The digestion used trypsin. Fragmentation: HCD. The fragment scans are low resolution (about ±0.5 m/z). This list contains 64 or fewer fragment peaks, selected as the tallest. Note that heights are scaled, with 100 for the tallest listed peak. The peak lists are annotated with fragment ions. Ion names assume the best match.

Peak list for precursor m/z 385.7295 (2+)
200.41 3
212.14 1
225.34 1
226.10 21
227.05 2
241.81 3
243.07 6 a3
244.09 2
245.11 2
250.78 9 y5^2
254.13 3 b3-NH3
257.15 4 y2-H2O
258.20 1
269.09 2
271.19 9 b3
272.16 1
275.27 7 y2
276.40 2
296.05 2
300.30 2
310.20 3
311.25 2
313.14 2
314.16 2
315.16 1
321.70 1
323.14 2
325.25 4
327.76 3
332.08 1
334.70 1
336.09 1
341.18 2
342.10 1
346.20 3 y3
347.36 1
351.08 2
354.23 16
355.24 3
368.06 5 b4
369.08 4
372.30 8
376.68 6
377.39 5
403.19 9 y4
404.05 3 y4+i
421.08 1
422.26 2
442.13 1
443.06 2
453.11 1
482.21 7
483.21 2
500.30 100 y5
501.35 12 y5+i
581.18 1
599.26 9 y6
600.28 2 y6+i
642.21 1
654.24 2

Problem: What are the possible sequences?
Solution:
#1 GNVPGAKK | high